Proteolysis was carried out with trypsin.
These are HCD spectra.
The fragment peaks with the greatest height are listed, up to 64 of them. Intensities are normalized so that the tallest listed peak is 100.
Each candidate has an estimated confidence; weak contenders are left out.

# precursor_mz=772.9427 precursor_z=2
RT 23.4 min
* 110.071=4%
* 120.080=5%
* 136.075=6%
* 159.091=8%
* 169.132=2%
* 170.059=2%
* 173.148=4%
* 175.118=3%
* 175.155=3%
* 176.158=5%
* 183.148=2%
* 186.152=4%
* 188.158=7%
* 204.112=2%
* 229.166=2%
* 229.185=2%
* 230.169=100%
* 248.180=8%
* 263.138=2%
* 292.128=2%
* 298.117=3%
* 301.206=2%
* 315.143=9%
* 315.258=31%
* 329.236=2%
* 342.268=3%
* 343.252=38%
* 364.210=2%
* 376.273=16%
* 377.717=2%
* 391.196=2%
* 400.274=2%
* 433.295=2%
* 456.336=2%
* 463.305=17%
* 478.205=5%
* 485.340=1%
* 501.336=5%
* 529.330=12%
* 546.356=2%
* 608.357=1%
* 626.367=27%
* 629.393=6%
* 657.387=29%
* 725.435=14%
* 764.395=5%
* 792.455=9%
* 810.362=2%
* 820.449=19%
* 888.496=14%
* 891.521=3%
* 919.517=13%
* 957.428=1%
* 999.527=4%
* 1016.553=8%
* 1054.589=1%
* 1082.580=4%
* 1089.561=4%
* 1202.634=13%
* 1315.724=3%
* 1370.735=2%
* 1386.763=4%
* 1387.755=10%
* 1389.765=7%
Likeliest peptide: (tmt)-IWQYVYSK(tmt), confident
Modifications: a TMT 6/10/11-plex tag on the N-terminus and a TMT 6/10/11-plex tag on K8
Calculated monoisotopic mass: 1543.8804 Da
Precursor error: -6.2 ppm
Cleavages seen: 7 of 7
Labelled peaks: imm. Y 136.075, imm. W 159.091, cleaved tag 230.169, YV internal 263.138, QY internal 292.128, WQ internal 315.143, a1 315.258, b1 343.252, y1 376.273, QYV internal 391.196, y2 463.305, WQY internal 478.205, a2 501.336, b2 529.330, y3-H2O 608.357, y3 626.367, a3 629.393, b3 657.387, y4 725.435, a4 792.455, b4 820.449, y5 888.496, a5 891.521, b5 919.517, y6-NH3 999.527, y6 1016.553, a6 1054.589, b6 1082.580, y7 1202.634